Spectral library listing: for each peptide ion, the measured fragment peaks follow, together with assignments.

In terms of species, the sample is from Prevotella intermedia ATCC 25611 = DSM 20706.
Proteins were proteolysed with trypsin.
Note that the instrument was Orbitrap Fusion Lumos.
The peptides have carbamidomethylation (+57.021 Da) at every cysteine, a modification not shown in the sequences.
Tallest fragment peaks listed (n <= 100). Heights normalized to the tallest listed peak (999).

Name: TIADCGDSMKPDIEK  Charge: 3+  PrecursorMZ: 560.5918
```
#1 101.071	35
#2 129.102	131 y1-H2O
#3 130.086	60 y1-NH3
#4 133.043	63 immonium C(cam)
#5 136.076	169
#6 142.123	34
#7 143.118	57
#8 147.113	118 y1
#9 169.134	13
#10 171.076	19
#11 171.113	29
#12 173.129	13
#13 175.119	22
#14 181.097	63
#15 187.144	999 a2
#16 189.087	26
#17 201.124	15
#18 207.113	13
#19 215.139	158 b2
#20 217.082	35
#21 219.134	56
#22 234.108	16
#23 240.134	16
#24 243.134	19 int(IE)
#25 258.145	51 y2-H2O
#26 276.065	20 int(DC)
#27 276.156	63 y2
#28 284.161	13
#29 310.176	54
#30 316.187	12
#31 324.101	25
#32 326.171	17 int(PDI)
#33 333.087	47 int(DCG)
#34 339.156	13
#35 377.112	22
#36 386.160	13
#37 387.711	13
#38 389.182	21
#39 389.240	70 y3
#40 405.108	14
#41 439.217	18
#42 445.148	12
#43 455.214	24 int(PDIE)
#44 459.241	23
#45 493.226	16
#46 501.738	22
#47 518.193	14
#48 542.758	12
#49 545.266	17
#50 549.162	27
#51 551.276	22
#52 552.304	24
#53 554.588	23 parent-H2O+++
#54 568.174	14
#55 583.308	22 y5-H2O
#56 601.320	205 y5
#57 606.180	15
#58 616.277	20
#59 616.772	24
#60 625.281	221
#61 660.278	19
#62 661.223	29
#63 673.791	13
#64 681.345	21
#65 682.795	71
#66 718.374	17
#67 719.214	19
#68 719.324	17
#69 724.314	41 y13-H2O++
#70 729.415	58 y6
#71 733.318	499 y13++
#72 737.222	33
#73 738.305	13
#74 772.435	16
#75 777.354	17
#76 788.335	83
#77 789.861	12 y14++
#78 796.372	105
#79 819.398	31
#80 859.391	14
#81 860.461	15 y7
#82 861.324	15
#83 871.504	15
#84 873.421	34
#85 901.416	50
#86 904.474	27
#87 905.475	28
#88 917.476	94
#89 947.441	11
#90 948.442	31
#91 956.401	72
#92 974.408	14
#93 993.522	20
#94 1032.502	37
#95 1077.397	43
#96 1089.523	82
#97 1103.445	16
#98 1190.479	27
#99 1249.550	38
#100 1319.521	35
```
Probability correct: 99%

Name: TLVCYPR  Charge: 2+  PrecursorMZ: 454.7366
```
#1 84.044	13
#2 84.081	121
#3 86.096	124 immonium L/I
#4 101.071	67
#5 101.107	13
#6 110.071	31
#7 117.102	22
#8 120.081	12
#9 129.102	140
#10 130.086	49
#11 136.076	54 immonium Y
#12 142.123	10
#13 143.118	42
#14 147.113	74
#15 162.091	27
#16 169.133	25
#17 171.113	24
#18 175.119	43 y1
#19 185.165	44 int(LV-CO)
#20 187.144	999 a2
#21 197.129	16 b2-H2O
#22 197.165	20
#23 199.107	13
#24 207.113	17
#25 212.139	13
#26 213.160	13 int(LV)
#27 215.139	314 b2
#28 218.150	13
#29 234.145	12
#30 242.186	11
#31 243.080	11
#32 255.145	121 y2-NH3
#33 260.107	49 int(VC)
#34 260.197	19
#35 263.139	29
#36 272.172	80 y2
#37 291.134	13
#38 292.129	31
#39 296.107	19 int(CY-CO)
#40 298.136	12 y4++
#41 314.208	15 b3
#42 324.102	11 int(CY)
#43 332.161	13
#44 347.671	22 y5++
#45 371.204	10
#46 373.281	14
#47 405.214	31
#48 406.217	33
#49 418.209	36 y3-NH3
#50 423.169	11 int(VCY)
#51 435.236	123 y3
#52 445.283	26
#53 518.295	13
#54 519.300	15
#55 578.239	16 y4-NH3
#56 595.266	505 y4
#57 603.324	19
#58 617.340	19
#59 630.369	12
#60 664.404	11
#61 665.407	46
#62 674.358	15
#63 694.334	814 y5
#64 709.387	19
#65 778.490	53
#66 807.417	31 y6
#67 810.435	20
```
Probability correct: 99%

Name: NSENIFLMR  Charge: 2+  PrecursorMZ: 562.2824
```
#1 84.081	43
#2 86.096	188 immonium L/I
#3 87.055	89 a1
#4 88.039	147
#5 102.055	85 immonium E
#6 110.071	41
#7 115.050	40
#8 120.081	295 immonium F
#9 129.066	50
#10 129.102	172
#11 130.086	26
#12 136.076	51
#13 147.113	72
#14 157.061	153
#15 165.102	26
#16 171.076	30
#17 174.087	259 a2
#18 175.119	264 y1
#19 184.072	67 b2-H2O
#20 185.056	74 b2-NH3
#21 189.087	52 int(SE-CO)
#22 199.181	91
#23 200.139	52 int(NI-CO)
#24 202.082	352 b2
#25 210.134	40
#26 217.082	84 int(SE)
#27 217.097	53
#28 226.082	32 int(EN-H2O)
#29 227.176	51
#30 228.135	31 int(NI)
#31 229.093	30
#32 244.093	53 int(EN)
#33 244.166	64
#34 245.092	46
#35 261.160	35 int(IF)
#36 262.119	64
#37 267.150	34
#38 278.077	36
#39 286.103	43
#40 287.177	36
#41 289.133	58 y2-NH3
#42 296.088	52
#43 297.135	36
#44 306.160	203 y2
#45 313.115	132 b3-H2O
#46 314.098	63 b3-NH3
#47 318.161	60
#48 323.099	27
#49 331.125	212 b3
#50 339.167	26
#51 341.109	28
#52 359.135	51
#53 375.204	27 int(NIF)
#54 376.162	27
#55 400.146	29
#56 402.217	26 y3-NH3
#57 410.131	37
#58 411.114	34
#59 419.244	321 y3
#60 427.158	34 b4-H2O
#61 428.142	82 b4-NH3
#62 444.224	35
#63 445.168	84 b4
#64 454.194	28
#65 513.230	32
#66 530.258	38 a5
#67 530.766	50
#68 536.252	32
#69 541.225	43 b5-NH3
#70 549.286	39 y4-NH3
#71 558.252	38 b5
#72 566.312	999 y4
#73 576.297	48
#74 587.331	57
#75 600.385	44
#76 635.315	440
#77 649.295	30
#78 679.396	350 y5
#79 689.382	32
#80 748.400	28
#81 776.411	51 y6-NH3
#82 780.427	42
#83 781.369	34
#84 782.377	49
#85 793.439	805 y6
#86 805.417	49
#87 830.416	43
#88 862.441	204
#89 872.427	29
#90 895.459	59
#91 904.467	65 y7-H2O
#92 905.459	65 y7-NH3
#93 914.544	31
#94 922.481	602 y7
#95 976.484	44
#96 991.502	40 y8-H2O
#97 1002.469	34
#98 1004.464	30
#99 1009.512	127 y8
#100 1019.497	443
```
Probability correct: 99%

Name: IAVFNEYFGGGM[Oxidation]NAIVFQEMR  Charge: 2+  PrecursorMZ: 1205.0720
```
#1 120.081	123 immonium F
#2 136.076	42 immonium Y
#3 157.134	46 a2
#4 175.119	147 y1
#5 185.129	368 b2
#6 219.150	49 int(VF-CO)
#7 226.083	28 int(NE-H2O)
#8 237.124	49
#9 239.176	80
#10 244.093	171 int(NE)
#11 245.093	43
#12 247.145	51 int(VF)
#13 262.119	201 int(FN)
#14 284.198	234 b3
#15 289.133	32 y2-NH3
#16 293.114	34 int(EY)
#17 306.160	278 y2
#18 318.181	33 int(AVF)
#19 332.198	36
#20 353.219	30
#21 361.188	76 int(VFN)
#22 374.135	49
#23 375.203	42 int(VFQ)
#24 386.244	32
#25 389.147	42 int(QEM)
#26 391.162	268 int(FNE)
#27 403.272	43 a4
#28 407.157	154 int(NEY)
#29 428.214	29
#30 429.215	33
#31 431.267	33 b4
#32 432.225	52 int(AVFN)
#33 435.203	176 y3
#34 442.267	33
#35 446.242	30
#36 459.224	35
#37 462.198	36
#38 490.231	71 int(VFNE)
#39 500.288	63
#40 504.188	46
#41 504.244	28 int(VFQE)
#42 509.205	84
#43 526.229	38
#44 528.283	129 b5-NH3
#45 537.201	73
#46 544.242	29
#47 545.249	35 y4-H2O
#48 545.308	32 b5
#49 546.236	34 y4-NH3
#50 554.226	82 int(FNEY)
#51 561.268	129
#52 563.262	318 y4
#53 575.282	39
#54 608.274	37
#55 629.330	95
#56 646.356	33 a6
#57 656.274	29
#58 657.327	116 b6-NH3
#59 674.352	101 b6
#60 679.312	36
#61 693.306	35 y5-NH3
#62 707.305	52
#63 710.330	881 y5
#64 721.323	34
#65 724.332	44
#66 792.387	67
#67 809.400	756 y6
#68 819.391	34
#69 820.389	64 b7-NH3
#70 837.416	51 b7
#71 854.374	28
#72 863.407	29
#73 922.483	290 y7
#74 993.519	167 y8
#75 1090.539	42 y9-NH3
#76 1107.562	203 y9
#77 1190.600	70 y10-CH4SO
#78 1247.621	183 y11-CH4SO
#79 1254.600	52 y10
#80 1291.624	31
#81 1304.642	307 y12-CH4SO
#82 1311.618	98 y11
#83 1344.645	41
#84 1361.664	999 y13-CH4SO
#85 1368.640	161 y12
#86 1408.643	48 y13-NH3
#87 1425.662	513 y13
#88 1463.792	39
#89 1491.710	33
#90 1508.732	692 y14-CH4SO
#91 1572.731	359 y14
#92 1631.867	63
#93 1671.795	366 y15-CH4SO
#94 1735.792	183 y15
#95 1799.957	36
#96 1800.840	110 y16-CH4SO
#97 1856.978	59
#98 1864.833	54 y16
#99 1914.878	94 y17-CH4SO
#100 1978.876	35 y17
```
Probability correct: 99%